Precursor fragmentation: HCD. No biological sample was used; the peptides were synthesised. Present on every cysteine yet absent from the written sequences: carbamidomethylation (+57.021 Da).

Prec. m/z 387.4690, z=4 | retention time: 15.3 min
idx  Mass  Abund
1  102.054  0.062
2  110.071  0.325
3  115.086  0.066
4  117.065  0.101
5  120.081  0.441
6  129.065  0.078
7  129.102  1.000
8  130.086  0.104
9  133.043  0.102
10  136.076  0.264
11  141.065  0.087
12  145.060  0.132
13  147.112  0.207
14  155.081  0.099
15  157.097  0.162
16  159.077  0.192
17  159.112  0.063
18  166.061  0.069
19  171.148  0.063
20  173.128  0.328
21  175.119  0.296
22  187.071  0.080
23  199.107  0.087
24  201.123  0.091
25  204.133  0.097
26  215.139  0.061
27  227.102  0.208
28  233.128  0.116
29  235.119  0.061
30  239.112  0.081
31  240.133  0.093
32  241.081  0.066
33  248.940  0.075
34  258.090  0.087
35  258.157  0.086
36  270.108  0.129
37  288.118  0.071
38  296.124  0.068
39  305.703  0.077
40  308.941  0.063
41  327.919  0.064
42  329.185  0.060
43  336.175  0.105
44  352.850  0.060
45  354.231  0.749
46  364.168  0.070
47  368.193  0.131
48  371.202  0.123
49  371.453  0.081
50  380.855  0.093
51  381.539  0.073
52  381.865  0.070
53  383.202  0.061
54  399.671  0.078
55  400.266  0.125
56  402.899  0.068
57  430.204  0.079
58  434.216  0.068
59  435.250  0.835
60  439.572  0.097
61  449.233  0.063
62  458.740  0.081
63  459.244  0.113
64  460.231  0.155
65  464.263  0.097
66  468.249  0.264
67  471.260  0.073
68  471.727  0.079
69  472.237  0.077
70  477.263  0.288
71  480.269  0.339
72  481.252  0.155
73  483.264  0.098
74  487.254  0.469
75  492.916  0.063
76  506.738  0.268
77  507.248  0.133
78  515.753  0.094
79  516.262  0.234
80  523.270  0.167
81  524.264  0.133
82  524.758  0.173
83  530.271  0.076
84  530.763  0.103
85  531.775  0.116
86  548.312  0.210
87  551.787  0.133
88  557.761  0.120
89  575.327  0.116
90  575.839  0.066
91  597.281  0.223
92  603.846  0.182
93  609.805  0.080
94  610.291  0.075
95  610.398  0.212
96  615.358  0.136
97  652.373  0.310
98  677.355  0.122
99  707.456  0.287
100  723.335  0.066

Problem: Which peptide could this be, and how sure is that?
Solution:
  VGSPGPHAHPPLPKR: almost certain

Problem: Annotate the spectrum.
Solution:
ion	m/z
H immonium	110.07
a2	129.10
b2	157.10
y1	175.12
y5++	305.70
y6++	354.23
b12+++	383.20
y3	400.27
y11+++	402.90
y12+++	435.25
b10-H2O++	460.23
y13+++	464.26
y14+++	483.26
y10++	575.33
y11++	603.85
y5	610.40
y12++	652.37
y6	707.46

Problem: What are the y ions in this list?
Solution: y1, y3, y5, y6, y10, y11, y12, y13 and y14.

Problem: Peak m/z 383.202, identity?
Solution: At m/z 383.202: b12+++, corresponding to the first 12 residues (VGSPGPHAHPPL), charge 3+.